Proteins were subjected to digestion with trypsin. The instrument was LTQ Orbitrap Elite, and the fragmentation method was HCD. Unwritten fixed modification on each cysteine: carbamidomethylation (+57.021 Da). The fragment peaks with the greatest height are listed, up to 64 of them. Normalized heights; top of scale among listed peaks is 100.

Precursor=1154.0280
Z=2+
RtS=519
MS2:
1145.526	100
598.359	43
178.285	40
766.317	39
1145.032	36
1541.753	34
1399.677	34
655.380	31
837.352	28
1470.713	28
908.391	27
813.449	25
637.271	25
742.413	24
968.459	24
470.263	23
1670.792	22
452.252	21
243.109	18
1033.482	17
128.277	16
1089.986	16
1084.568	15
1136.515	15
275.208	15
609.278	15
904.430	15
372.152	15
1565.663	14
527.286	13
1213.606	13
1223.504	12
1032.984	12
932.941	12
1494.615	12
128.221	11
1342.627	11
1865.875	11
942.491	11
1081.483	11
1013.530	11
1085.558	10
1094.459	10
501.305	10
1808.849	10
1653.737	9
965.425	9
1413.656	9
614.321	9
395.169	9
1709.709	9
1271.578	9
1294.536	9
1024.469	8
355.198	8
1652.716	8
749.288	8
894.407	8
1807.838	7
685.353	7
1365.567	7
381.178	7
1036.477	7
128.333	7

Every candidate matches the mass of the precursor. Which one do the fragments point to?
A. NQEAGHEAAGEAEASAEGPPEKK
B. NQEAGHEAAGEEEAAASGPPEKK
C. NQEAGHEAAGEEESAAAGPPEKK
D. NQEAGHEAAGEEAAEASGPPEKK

NQEAGHEAAGEEAAEASGPPEKK, candidate D. Matched b and y ions: 28 for A, 30 for B, 26 for C and 32 for D.

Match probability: 0.99
Ion assignments:
243.109: b2
275.208: y2
355.198: int PEK
372.152: b3
381.178: int GPPE
395.169: int EAGH
452.252: int PPEK
501.305: y4
598.359: y5
609.278: a6
637.271: b6
655.380: y6
742.413: y7
749.288: b7-NH3
766.317: b7
813.449: y8
837.352: b8
904.430: y18 2+
908.391: b9
932.941: y19 2+
942.491: y9
968.459: y20 2+
1013.530: y10
1024.469: y21-NH3 2+
1032.984: y21 2+
1033.482: y21 2+ M+1
1084.568: y11
1094.459: b11
1145.032: precursor-H2O 2+
1145.526: precursor-NH3 2+
1213.606: y12
1223.504: b12
1294.536: b13
1365.567: b14
1399.677: y14
1470.713: y15
1494.615: b15
1541.753: y16
1565.663: b16
1670.792: y17
1709.709: b18
1807.838: y18
1808.849: y18 M+1